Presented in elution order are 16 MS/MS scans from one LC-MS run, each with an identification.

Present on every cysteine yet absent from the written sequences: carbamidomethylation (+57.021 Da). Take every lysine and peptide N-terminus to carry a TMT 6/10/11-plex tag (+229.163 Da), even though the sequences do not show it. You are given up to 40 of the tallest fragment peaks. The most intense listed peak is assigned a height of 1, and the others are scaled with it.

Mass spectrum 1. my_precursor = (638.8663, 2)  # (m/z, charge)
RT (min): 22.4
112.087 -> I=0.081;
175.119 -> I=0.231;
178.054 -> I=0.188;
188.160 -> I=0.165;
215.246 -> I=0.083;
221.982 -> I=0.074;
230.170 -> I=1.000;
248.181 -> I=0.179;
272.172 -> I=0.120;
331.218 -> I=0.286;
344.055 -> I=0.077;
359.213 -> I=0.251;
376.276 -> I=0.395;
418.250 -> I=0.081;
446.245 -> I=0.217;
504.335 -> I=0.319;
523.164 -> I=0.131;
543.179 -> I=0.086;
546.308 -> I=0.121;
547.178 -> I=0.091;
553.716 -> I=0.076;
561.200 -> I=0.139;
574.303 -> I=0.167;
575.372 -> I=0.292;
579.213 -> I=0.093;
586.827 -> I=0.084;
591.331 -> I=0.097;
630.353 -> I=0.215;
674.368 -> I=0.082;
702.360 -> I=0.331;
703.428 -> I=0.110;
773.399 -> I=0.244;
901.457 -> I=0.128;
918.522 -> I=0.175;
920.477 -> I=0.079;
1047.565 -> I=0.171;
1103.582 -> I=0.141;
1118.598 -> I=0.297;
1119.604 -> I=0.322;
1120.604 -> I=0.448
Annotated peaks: 376.28 [y1 +K], 504.34 [y2 +Q], 575.37 [y3 +A], 703.43 [y4 +Q], 918.52 [y6 +SQ], 359.21 [b1 +E], 446.25 [b2 +S], 574.30 [b3 +Q], 702.36 [b4 +Q], 773.40 [b5 +A], 901.46 [b6 +Q], 331.22 [a1], 418.25 [a2], 546.31 [a3], 674.37 [a4], 630.35 [parent-NH3++], 230.17 [whole tag]
Candidate peptides: {"ESQQAQK": "firm"}
Mods: only the fixed ones
Molecular formula: C48[13C]8H95N13[15N]2O18
Bond coverage: 6 of 6

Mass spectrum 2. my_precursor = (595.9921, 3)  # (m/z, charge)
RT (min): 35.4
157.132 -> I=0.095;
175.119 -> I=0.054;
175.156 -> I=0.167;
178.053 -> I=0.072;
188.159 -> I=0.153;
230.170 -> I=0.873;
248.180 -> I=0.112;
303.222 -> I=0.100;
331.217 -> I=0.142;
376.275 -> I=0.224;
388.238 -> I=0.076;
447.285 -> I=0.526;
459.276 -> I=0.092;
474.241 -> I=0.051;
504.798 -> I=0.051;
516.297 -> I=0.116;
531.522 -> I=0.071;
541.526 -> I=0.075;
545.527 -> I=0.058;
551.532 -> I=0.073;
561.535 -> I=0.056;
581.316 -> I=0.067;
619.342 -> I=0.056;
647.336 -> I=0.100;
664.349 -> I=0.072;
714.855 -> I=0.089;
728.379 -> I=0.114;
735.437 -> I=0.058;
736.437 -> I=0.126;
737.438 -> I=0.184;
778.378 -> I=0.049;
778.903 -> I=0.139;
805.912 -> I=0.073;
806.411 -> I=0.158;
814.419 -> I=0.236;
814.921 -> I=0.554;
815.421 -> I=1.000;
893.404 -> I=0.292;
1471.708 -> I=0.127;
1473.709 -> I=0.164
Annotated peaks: 376.28 [y1 +K], 447.29 [y3++ +CK], 504.80 [y4++ +D], 664.35 [y7++ +GMM], 728.38 [y9++ +GA], 331.22 [b1 +T], 388.24 [b2 +G], 459.28 [b3 +A], 516.30 [b4 +G], 647.34 [b5 +M], 778.38 [b6 +M], 893.40 [b7 +D], 303.22 [a1], 619.34 [a5], 230.17 [whole tag]
Candidate peptides: {"TGAGMMDCKK": "firm"}
Mods: only the fixed ones
Molecular formula: C66[13C]12H135N16[15N]3O21S3
Bond coverage: 8 of 9

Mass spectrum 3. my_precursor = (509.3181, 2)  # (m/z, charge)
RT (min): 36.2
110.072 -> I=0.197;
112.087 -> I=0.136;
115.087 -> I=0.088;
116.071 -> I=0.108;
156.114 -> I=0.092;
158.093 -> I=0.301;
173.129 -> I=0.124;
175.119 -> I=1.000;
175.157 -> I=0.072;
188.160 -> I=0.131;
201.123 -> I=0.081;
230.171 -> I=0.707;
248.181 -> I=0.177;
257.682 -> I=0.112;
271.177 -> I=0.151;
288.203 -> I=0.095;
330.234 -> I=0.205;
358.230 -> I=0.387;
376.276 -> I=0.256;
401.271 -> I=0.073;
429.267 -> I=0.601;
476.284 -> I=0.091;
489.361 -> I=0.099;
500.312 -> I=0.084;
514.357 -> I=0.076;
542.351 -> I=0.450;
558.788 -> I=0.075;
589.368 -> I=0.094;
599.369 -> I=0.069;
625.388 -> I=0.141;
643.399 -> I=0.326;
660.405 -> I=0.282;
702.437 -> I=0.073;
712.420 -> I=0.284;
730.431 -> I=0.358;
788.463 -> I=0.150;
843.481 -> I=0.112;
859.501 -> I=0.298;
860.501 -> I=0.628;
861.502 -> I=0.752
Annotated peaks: 175.12 [y1 +R], 288.20 [y2 +L], 476.28 [y4 +TS], 589.37 [y5 +I], 660.41 [y6 +A], 358.23 [b1 +Q], 429.27 [b2 +A], 542.35 [b3 +I], 643.40 [b4 +T], 730.43 [b5 +S], 158.09 [y1-NH3], 271.18 [y2-NH3], 625.39 [b4-H2O], 712.42 [b5-H2O], 330.23 [a1], 401.27 [a2], 514.36 [a3], 702.44 [a5], 500.31 [parent-H2O++], 173.13 [internal-SL-CO], 201.12 [internal-SL], 112.09 [R-NH3 immonium], 230.17 [whole tag]
Candidate peptides: {"QAITSLR": "firm"}
Mods: only the fixed ones
Molecular formula: C41[13C]4H81N12[15N]O13
Bond coverage: 6 of 6

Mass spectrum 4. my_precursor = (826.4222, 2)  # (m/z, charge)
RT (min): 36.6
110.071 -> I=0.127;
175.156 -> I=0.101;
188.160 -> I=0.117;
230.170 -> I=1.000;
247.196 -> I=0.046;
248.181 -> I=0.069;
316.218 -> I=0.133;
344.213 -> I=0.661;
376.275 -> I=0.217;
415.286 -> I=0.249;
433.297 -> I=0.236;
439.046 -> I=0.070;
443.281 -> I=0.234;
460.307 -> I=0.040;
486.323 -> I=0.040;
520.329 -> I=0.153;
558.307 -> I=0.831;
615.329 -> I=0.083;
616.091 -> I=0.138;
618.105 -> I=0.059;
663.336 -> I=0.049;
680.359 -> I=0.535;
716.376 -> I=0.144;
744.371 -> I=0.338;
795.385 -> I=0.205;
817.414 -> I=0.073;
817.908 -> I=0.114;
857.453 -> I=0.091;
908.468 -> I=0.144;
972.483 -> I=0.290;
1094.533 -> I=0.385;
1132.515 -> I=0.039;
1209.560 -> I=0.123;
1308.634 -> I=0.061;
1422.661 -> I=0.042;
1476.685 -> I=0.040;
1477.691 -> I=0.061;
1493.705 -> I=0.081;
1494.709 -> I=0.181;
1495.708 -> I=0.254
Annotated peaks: 376.28 [y1 +K], 433.30 [y2 +G], 520.33 [y3 +S], 680.36 [y4 +C], 795.39 [y5 +D], 908.47 [y6 +I], 1094.53 [y8 +GE], 1209.56 [y9 +D], 1308.63 [y10 +V], 344.21 [b1 +N], 443.28 [b2 +V], 558.31 [b3 +D], 615.33 [b4 +G], 744.37 [b5 +E], 857.45 [b6 +I], 972.48 [b7 +D], 1132.52 [b8 +C], 663.34 [y4-NH3], 316.22 [a1], 415.29 [a2], 716.38 [a5], 817.41 [parent-H2O++], 817.91 [parent-NH3++], 230.17 [whole tag]
Candidate peptides: {"NVDGEIDCSGK": "firm"}
Mods: only the fixed ones
Molecular formula: C62[13C]8H116N16[15N]2O25S
Bond coverage: 10 of 10

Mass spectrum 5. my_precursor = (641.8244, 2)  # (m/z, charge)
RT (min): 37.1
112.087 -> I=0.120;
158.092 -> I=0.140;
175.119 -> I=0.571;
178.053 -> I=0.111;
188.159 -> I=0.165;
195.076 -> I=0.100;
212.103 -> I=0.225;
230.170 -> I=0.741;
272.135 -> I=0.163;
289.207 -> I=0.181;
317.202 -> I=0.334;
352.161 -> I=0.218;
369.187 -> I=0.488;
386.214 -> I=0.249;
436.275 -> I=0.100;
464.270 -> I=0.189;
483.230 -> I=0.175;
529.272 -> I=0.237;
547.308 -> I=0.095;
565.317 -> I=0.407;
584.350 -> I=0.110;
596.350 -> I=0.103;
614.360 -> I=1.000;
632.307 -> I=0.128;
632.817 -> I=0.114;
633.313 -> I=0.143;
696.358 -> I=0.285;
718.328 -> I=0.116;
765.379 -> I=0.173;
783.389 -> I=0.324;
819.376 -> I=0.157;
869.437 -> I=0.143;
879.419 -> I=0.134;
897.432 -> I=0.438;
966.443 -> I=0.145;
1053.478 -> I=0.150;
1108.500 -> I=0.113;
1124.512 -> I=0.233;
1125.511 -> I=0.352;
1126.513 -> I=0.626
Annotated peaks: 175.12 [y1 +R], 386.21 [y3 +PN], 718.33 [y6 +MSN], 819.38 [y7 +T], 966.44 [y8 +F], 317.20 [b1 +S], 464.27 [b2 +F], 565.32 [b3 +T], 696.36 [b4 +M], 783.39 [b5 +S], 897.43 [b6 +N], 158.09 [y1-NH3], 272.14 [y2-NH3], 369.19 [y3-NH3], 483.23 [y4-NH3], 547.31 [b3-H2O], 765.38 [b5-H2O], 879.42 [b6-H2O], 289.21 [a1], 436.28 [a2], 869.44 [a6], 632.82 [parent-H2O++], 633.31 [parent-NH3++], 212.10 [internal-NP], 112.09 [R-NH3 immonium], 230.17 [whole tag]
Candidate peptides: {"SFTMSNPNR": "firm"}
Mods: only the fixed ones
Molecular formula: C51[13C]4H88N15[15N]O17S
Bond coverage: 7 of 8

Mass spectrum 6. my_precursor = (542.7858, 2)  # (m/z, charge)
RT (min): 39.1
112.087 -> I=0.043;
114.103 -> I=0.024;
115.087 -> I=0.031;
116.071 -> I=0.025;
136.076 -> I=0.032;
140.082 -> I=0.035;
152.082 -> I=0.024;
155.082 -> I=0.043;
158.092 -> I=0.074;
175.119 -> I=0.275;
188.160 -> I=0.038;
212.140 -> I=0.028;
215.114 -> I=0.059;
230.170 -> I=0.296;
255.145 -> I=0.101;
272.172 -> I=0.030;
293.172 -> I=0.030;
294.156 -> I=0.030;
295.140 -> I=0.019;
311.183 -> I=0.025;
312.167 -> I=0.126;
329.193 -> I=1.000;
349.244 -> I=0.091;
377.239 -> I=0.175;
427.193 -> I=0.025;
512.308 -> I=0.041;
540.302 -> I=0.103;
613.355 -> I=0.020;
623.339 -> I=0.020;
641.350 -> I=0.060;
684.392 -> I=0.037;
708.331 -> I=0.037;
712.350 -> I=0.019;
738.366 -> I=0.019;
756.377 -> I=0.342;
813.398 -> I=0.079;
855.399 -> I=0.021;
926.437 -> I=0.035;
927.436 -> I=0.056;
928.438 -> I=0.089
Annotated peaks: 175.12 [y1 +R], 272.17 [y2 +P], 329.19 [y3 +G], 708.33 [y6 +YTD], 377.24 [b1 +F], 540.30 [b2 +Y], 641.35 [b3 +T], 756.38 [b4 +D], 813.40 [b5 +G], 158.09 [y1-NH3], 255.15 [y2-NH3], 311.18 [y3-H2O], 312.17 [y3-NH3], 427.19 [y4-NH3], 623.34 [b3-H2O], 738.37 [b4-H2O], 349.24 [a1], 512.31 [a2], 613.36 [a3], 155.08 [internal-GP], 112.09 [R-NH3 immonium], 136.08 [Y immonium], 230.17 [whole tag]
Candidate peptides: {"FYTDGPR": "firm"}
Mods: only the fixed ones
Molecular formula: C47[13C]4H74N11[15N]O14
Bond coverage: 6 of 6

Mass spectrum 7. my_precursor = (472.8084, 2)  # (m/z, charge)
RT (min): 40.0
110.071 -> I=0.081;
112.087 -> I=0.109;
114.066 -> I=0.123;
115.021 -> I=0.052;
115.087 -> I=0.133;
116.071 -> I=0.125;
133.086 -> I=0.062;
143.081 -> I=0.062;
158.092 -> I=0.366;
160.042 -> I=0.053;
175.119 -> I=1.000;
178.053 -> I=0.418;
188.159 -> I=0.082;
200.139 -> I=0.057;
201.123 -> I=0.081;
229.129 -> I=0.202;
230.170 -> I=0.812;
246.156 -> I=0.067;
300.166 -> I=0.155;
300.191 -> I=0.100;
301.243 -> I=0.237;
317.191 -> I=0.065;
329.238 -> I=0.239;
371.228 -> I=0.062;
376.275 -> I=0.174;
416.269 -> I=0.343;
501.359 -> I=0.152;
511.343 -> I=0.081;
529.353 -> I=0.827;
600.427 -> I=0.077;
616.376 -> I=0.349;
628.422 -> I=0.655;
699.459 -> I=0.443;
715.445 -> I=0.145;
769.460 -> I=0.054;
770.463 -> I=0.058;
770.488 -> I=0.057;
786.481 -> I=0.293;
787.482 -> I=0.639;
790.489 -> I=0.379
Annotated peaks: 175.12 [y1 +R], 246.16 [y2 +A], 317.19 [y3 +A], 616.38 [y6 +SLV], 329.24 [b1 +V], 416.27 [b2 +S], 529.35 [b3 +L], 628.42 [b4 +V], 699.46 [b5 +A], 158.09 [y1-NH3], 229.13 [y2-NH3], 300.17 [y3-NH3], 511.34 [b3-H2O], 301.24 [a1], 501.36 [a3], 600.43 [a4], 115.09 [internal-AA-CO], 143.08 [internal-AA], 201.12 [internal-SL], 300.19 [internal-SLV], 371.23 [internal-SLVA], 112.09 [R-NH3 immonium], 230.17 [whole tag]
Candidate peptides: {"VSLVAAR": "firm"}
Mods: only the fixed ones
Molecular formula: C39[13C]4H78N11[15N]O11
Bond coverage: 6 of 6

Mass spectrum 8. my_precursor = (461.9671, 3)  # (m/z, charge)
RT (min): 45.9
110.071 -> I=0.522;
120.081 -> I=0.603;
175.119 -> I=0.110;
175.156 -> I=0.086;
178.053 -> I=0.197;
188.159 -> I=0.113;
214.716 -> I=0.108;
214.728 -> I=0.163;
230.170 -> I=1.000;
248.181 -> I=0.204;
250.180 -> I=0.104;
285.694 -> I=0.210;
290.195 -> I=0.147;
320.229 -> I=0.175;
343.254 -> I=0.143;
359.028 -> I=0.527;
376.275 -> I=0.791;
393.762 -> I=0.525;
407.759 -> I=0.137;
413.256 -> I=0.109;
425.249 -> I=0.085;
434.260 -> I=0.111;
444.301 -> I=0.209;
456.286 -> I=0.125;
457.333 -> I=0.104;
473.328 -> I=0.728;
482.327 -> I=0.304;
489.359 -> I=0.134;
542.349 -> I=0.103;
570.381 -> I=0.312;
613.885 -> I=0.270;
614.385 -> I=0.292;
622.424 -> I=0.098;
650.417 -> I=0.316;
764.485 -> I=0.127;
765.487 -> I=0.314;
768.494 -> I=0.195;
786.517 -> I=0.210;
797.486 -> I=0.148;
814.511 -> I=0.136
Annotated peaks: 376.28 [y1 +K], 473.33 [y2 +P], 570.38 [y3 +P], 285.69 [y3++], 343.25 [b1 +L], 250.18 [b2++ +R], 814.51 [b5 +PAF], 407.76 [b5++], 456.29 [b6++ +P], 482.33 [b2-NH3], 290.20 [b3-NH3++], 650.42 [b4-NH3], 797.49 [b5-NH3], 786.52 [a5], 120.08 [F immonium], 230.17 [whole tag]
Candidate peptides: {"LRPAFPPK": "firm"}
Mods: only the fixed ones
Molecular formula: C61[13C]8H112N14[15N]2O13
Bond coverage: 5 of 7

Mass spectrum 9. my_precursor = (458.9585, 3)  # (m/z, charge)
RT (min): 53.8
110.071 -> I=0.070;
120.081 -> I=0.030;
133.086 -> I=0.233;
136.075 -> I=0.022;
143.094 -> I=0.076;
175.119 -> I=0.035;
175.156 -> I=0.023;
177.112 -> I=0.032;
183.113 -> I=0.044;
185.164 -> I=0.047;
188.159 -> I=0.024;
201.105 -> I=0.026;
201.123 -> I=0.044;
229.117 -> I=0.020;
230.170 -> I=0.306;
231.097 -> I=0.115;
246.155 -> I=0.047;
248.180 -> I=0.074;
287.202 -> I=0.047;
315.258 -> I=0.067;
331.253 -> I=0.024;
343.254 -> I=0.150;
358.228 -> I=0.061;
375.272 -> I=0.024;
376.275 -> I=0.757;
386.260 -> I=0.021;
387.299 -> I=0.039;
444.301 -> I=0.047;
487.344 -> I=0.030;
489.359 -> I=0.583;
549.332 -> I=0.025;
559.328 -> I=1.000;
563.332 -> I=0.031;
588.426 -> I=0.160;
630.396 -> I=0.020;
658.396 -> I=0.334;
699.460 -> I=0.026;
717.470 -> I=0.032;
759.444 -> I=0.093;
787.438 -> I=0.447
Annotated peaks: 376.28 [y1 +K], 489.36 [y2 +L], 588.43 [y3 +V], 717.47 [y4 +E], 343.25 [b1 +I], 444.30 [b2 +T], 559.33 [b3 +D], 658.40 [b4 +V], 787.44 [b5 +E], 699.46 [y4-H2O], 315.26 [a1], 759.44 [a5], 201.12 [internal-VE-CO], 229.12 [internal-VE], 230.17 [whole tag]
Candidate peptides: {"ITDVEVLK": "firm"}
Mods: only the fixed ones
Molecular formula: C57[13C]8H113N11[15N]2O18
Bond coverage: 7 of 7

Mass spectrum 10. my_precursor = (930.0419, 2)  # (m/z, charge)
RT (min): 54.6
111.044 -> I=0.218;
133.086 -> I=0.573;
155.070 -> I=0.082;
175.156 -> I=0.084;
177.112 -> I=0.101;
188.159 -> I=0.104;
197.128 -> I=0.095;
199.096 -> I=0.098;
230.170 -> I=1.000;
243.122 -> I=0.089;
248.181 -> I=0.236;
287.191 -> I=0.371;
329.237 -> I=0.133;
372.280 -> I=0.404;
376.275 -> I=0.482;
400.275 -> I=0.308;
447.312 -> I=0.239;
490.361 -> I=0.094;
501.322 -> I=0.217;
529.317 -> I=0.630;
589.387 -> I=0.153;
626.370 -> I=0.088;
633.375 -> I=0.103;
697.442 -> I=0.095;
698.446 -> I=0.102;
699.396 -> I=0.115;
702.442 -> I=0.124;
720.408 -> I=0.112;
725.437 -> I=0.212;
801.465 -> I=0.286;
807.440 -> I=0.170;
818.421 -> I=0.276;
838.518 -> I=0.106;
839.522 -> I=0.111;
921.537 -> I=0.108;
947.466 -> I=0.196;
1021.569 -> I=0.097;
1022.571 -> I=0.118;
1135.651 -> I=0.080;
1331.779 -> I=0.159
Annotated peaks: 376.28 [y1 +K], 447.31 [y2 +A], 633.38 [y4 +GE], 720.41 [y5 +S], 807.44 [y6 +S], 1021.57 [y8 +TL], 287.19 [b1 +G], 400.28 [b2 +I], 529.32 [b3 +E], 626.37 [b4 +P], 725.44 [b5 +V], 838.52 [b6 +I], 372.28 [a2], 501.32 [a3], 697.44 [a5], 921.54 [parent-NH3++], 197.13 [internal-PV], 230.17 [whole tag], 839.52 [b6 isotope], 1022.57 [y8 isotope]
Candidate peptides: {"GIEPVITLSSGEAK": "good"}
Mods: only the fixed ones
Molecular formula: C77[13C]8H145N17[15N]2O26
Bond coverage: 11 of 13

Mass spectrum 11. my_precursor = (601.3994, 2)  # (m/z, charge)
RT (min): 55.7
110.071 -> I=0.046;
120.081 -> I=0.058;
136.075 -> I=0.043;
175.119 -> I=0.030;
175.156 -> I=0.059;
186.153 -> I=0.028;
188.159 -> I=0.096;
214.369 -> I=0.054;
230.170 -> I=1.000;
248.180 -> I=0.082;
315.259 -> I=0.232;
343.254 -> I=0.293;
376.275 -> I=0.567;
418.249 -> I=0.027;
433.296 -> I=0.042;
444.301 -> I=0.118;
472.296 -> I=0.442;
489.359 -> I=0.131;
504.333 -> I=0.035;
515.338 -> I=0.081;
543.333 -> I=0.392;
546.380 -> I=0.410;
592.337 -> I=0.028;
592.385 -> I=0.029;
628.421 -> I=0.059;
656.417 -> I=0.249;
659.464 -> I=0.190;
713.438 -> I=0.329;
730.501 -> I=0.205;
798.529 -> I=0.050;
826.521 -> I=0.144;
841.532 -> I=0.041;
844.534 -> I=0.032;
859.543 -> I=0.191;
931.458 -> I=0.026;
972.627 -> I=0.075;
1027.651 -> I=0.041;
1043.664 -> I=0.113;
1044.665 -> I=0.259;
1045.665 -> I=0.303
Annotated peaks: 376.28 [y1 +K], 489.36 [y2 +I], 546.38 [y3 +G], 659.46 [y4 +L], 730.50 [y5 +A], 859.54 [y6 +E], 343.25 [b1 +L], 472.30 [b2 +E], 543.33 [b3 +A], 656.42 [b4 +L], 713.44 [b5 +G], 826.52 [b6 +I], 841.53 [y6-H2O], 315.26 [a1], 444.30 [a2], 515.34 [a3], 628.42 [a4], 798.53 [a6], 230.17 [whole tag]
Candidate peptides: {"LEALGIK": "firm"}
Mods: only the fixed ones
Molecular formula: C50[13C]8H102N10[15N]2O14
Bond coverage: 6 of 6

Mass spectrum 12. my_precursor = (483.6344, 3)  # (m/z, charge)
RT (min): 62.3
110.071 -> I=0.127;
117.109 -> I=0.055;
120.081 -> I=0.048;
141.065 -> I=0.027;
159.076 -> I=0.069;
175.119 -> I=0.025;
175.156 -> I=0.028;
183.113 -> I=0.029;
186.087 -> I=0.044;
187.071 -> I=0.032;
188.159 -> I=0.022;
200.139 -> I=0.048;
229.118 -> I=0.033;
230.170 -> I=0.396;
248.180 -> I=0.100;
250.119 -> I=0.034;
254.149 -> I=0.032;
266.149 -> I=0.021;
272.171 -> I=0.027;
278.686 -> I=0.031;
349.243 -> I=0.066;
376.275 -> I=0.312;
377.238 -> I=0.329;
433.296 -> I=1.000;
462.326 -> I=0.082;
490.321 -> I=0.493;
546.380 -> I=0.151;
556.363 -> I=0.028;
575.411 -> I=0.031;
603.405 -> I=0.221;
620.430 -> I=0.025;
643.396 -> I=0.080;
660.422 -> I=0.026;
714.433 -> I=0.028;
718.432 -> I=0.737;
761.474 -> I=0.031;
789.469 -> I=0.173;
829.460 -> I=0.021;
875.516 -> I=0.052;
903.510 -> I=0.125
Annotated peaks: 376.28 [y1 +K], 433.30 [y2 +G], 546.38 [y3 +L], 660.42 [y4 +N], 377.24 [b1 +F], 490.32 [b2 +L], 603.41 [b3 +L], 718.43 [b4 +D], 789.47 [b5 +A], 903.51 [b6 +N], 643.40 [y4-NH3], 714.43 [y5-NH3], 829.46 [y6-NH3], 349.24 [a1], 462.33 [a2], 575.41 [a3], 761.47 [a5], 875.52 [a6], 159.08 [internal-DA-CO], 186.09 [internal-AN], 187.07 [internal-DA], 229.12 [internal-LD], 120.08 [F immonium], 230.17 [whole tag]
Candidate peptides: {"FLLDANLGK": "firm"}
Mods: only the fixed ones
Molecular formula: C62[13C]8H115N13[15N]2O17
Bond coverage: 8 of 8

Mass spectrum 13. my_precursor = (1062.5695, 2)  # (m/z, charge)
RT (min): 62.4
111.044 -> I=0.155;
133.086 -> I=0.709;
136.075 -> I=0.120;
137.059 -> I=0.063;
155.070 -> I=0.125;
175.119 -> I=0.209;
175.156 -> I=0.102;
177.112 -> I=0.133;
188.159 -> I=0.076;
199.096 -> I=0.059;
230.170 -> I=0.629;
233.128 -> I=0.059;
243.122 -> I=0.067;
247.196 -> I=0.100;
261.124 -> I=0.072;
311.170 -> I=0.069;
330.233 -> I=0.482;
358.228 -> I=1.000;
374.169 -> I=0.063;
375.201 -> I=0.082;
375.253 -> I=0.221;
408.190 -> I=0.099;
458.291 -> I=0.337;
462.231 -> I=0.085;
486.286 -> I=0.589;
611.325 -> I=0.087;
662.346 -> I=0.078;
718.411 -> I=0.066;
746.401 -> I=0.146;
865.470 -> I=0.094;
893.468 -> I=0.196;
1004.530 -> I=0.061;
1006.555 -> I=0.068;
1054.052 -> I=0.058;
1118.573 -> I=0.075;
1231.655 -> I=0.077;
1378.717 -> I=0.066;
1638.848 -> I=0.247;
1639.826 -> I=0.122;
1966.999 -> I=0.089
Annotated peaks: 175.12 [y1 +R], 462.23 [y4 +ASE], 662.35 [y6 +TV], 1004.53 [y9 +TLQ], 1118.57 [y10 +N], 1231.66 [y11 +L], 1378.72 [y12 +F], 1638.85 [y14 +PY], 358.23 [b1 +Q], 486.29 [b2 +Q], 746.40 [b4 +PY], 893.47 [b5 +F], 1006.56 [b6 +L], 374.17 [y3-NH3], 330.23 [a1], 458.29 [a2], 718.41 [a4], 865.47 [a5], 1054.05 [parent-NH3++], 233.13 [internal-PY-CO], 261.12 [internal-PY], 375.20 [internal-FLN], 408.19 [internal-PYF], 136.08 [Y immonium], 230.17 [whole tag]
Candidate peptides: {"QQPYFLNTLQTVASER": "firm"}
Mods: only the fixed ones
Molecular formula: C92[13C]4H151N24[15N]O29
Bond coverage: 9 of 15

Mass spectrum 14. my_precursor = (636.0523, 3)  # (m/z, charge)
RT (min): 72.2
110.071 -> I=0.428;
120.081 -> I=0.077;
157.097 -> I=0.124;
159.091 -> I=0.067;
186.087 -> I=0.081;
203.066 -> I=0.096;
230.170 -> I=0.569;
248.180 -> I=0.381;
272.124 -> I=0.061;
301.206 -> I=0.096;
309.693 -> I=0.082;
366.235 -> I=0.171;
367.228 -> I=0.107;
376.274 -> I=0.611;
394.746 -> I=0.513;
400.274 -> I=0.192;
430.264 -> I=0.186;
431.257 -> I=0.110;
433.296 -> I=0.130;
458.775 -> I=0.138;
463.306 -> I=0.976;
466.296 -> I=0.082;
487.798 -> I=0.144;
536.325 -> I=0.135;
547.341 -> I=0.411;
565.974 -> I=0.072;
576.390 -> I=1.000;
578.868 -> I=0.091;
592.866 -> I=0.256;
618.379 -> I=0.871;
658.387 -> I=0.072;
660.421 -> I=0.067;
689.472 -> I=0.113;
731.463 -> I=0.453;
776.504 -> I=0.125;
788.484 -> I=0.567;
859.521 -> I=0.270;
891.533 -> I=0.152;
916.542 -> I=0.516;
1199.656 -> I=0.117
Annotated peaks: 376.27 [y1 +K], 463.31 [y2 +S], 576.39 [y3 +L], 689.47 [y4 +I], 776.50 [y5 +S], 891.53 [y6 +D], 301.21 [b1 +A], 400.27 [b2 +V], 547.34 [b3 +F], 618.38 [b4 +A], 731.46 [b5 +L], 788.48 [b6 +G], 859.52 [b7 +A], 916.54 [b8 +G], 1199.66 [b11-H2O], 157.10 [internal-GV], 186.09 [internal-GAG], 203.07 [internal-DS], 272.12 [internal-GVD], 120.08 [F immonium], 230.17 [whole tag]
Candidate peptides: {"AVFALGAGVDSILSK": "firm"}
Mods: only the fixed ones
Molecular formula: C82[13C]8H150N18[15N]2O24
Bond coverage: 14 of 14

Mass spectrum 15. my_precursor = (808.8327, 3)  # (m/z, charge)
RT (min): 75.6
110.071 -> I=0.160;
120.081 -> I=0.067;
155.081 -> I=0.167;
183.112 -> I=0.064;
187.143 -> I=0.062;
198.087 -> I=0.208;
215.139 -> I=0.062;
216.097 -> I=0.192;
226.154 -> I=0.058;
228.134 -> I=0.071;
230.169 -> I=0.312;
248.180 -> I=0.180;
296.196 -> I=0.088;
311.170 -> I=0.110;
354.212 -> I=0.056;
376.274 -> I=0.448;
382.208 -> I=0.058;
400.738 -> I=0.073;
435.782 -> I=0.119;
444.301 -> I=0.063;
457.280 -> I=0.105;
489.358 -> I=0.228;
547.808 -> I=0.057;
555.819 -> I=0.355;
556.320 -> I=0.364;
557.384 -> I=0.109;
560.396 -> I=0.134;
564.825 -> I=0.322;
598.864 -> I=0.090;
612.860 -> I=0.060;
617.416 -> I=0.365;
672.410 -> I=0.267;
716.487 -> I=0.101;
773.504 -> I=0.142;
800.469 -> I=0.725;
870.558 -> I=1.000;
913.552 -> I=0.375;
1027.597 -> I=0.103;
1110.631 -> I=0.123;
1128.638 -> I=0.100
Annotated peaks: 376.27 [y1 +K], 489.36 [y2 +L], 560.40 [y3 +A], 617.42 [y4 +G], 716.49 [y5 +V], 773.50 [y6 +G], 870.56 [y7 +P], 435.78 [y7++], 444.30 [b2 +LT], 557.38 [b3 +L], 672.41 [b4 +D], 800.47 [b5 +Q], 913.55 [b6 +I], 1027.60 [b7 +N], 1128.64 [b8 +T], 1110.63 [b8-H2O], 155.08 [internal-PG], 187.14 [internal-TL-CO], 198.09 [internal-NT-H2O], 215.14 [internal-TL], 216.10 [internal-NT], 228.13 [internal-IN], 311.17 [internal-PGVG], 382.21 [internal-PGVGA], 230.17 [whole tag]
Candidate peptides: {"LTLDQINTLVTLPGVGALK": "firm"}
Mods: only the fixed ones
Molecular formula: C105[13C]8H196N24[15N]2O31
Bond coverage: 14 of 18

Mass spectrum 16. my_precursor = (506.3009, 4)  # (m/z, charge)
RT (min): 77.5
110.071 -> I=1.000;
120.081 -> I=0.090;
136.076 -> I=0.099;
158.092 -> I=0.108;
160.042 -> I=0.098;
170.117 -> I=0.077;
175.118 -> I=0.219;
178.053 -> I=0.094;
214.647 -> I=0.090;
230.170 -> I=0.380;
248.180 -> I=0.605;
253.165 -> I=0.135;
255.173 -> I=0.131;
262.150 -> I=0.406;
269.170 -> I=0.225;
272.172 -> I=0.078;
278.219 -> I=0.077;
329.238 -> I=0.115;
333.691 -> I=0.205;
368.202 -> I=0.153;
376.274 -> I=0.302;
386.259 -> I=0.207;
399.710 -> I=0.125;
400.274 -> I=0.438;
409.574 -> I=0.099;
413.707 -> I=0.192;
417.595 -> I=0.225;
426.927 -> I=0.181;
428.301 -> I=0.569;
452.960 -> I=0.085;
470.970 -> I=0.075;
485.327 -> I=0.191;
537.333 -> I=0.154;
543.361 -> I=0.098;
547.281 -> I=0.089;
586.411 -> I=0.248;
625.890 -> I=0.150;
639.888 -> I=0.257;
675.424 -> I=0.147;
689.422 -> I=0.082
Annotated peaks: 376.27 [y1 +K], 586.41 [y3 +PL], 428.30 [y5++ +IR], 329.24 [b1 +V], 400.27 [b2 +A], 537.33 [b3 +H], 269.17 [b3++], 333.69 [b4++ +E], 413.71 [b5++ +C], 110.07 [H immonium], 230.17 [whole tag]
Candidate peptides: {"VAHECILDIRPLK": "good"}
Mods: only the fixed ones
Molecular formula: C85[13C]8H158N22[15N]2O23S
Bond coverage: 8 of 12

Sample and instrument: The sample was digested using trypsin.